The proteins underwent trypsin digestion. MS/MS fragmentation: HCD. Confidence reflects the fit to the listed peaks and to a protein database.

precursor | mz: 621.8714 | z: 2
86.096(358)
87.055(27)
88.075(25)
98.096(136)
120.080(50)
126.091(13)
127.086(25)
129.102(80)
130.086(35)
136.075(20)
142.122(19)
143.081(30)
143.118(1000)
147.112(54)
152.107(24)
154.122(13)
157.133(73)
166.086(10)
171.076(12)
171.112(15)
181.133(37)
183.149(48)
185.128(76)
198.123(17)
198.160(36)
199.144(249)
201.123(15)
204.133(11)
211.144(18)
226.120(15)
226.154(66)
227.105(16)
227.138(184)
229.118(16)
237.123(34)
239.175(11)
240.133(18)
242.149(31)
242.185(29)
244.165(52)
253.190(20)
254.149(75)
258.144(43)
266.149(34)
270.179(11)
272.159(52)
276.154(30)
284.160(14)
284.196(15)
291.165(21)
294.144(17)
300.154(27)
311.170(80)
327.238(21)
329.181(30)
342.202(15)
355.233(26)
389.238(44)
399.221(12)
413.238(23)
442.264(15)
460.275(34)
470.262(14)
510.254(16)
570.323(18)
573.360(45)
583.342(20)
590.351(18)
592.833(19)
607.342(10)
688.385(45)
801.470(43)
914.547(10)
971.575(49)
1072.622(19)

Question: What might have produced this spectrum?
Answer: [+57.0215]-LTGLLDLALEK [strong, 90%]

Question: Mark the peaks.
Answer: {"L/I immonium": 86.096, "y1-18": 129.102, "y1-17": 130.086, "a1": 143.118, "y1": 147.112, "internal LA-28": 157.133, "b1": 171.112, "internal LA": 185.128, "internal LD-28": 201.123, "internal LD": 229.118, "a2": 244.165, "b2-18": 254.149, "y2-18": 258.144, "b2": 272.159, "y2": 276.154, "internal GLL": 284.196, "internal DLA": 300.154, "b3-18": 311.170, "b3": 329.181, "internal LLD": 342.202, "y3": 389.238, "internal GLLD": 399.221, "internal LDLA": 413.238, "b4": 442.264, "y4": 460.275, "y5": 573.360, "y6": 688.385, "y7": 801.470, "y8": 914.547, "y9": 971.575, "y10": 1072.622}

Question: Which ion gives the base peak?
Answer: The peak at m/z 143.118 belongs to a1, i.e. the first residue (L), charge 1+, minus CO.

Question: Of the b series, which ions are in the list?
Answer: b1, b2, b3 and b4.

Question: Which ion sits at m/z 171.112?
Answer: For m/z 171.112, the assignment is b1: the first residue (L), charge 1+.